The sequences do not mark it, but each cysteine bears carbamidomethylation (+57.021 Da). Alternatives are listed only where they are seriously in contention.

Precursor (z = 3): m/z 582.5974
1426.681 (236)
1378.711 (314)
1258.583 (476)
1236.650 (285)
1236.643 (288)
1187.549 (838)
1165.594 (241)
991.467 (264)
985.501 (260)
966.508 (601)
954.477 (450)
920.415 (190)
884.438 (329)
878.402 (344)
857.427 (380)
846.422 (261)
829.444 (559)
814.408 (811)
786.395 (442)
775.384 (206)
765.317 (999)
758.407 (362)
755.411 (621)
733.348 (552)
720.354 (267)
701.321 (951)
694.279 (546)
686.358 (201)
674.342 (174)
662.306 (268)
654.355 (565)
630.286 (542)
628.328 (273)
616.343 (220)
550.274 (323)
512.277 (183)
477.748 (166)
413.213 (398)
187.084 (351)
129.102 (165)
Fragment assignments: 413.213 [y3]; 512.277 [y4]; 654.355 [y6]; 755.411 [y7]; 884.438 [y8]; 985.501 [y9]; 1187.549 [y11]; 1258.583 [y12]; 1426.681 [y14]; 129.102 [y1-H2O]; 733.348 [y15-H2O++]
Best candidate: MMGPAASDTETAAVHEK
Certainty: near certain
Modifications: none
Formula: C71H116N20O27S2
Monoisotopic mass: 1744.7760 Da
Backbone bonds with an ion: 9 of 16
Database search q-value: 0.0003
Order not shown by the fragments: M1-G3, P4-A5, S7-D8, H15-K17

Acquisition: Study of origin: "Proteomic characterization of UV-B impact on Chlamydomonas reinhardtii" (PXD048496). Sample origin: Chlamydomonas reinhardtii. Conditions of this sample: material: cells, membrane-enriched pellet; treatment: UV-B; time: 16 h; medium: High Salt Medium. Proteins were cut into peptides with trypsin. The instrument used was Q Exactive HF.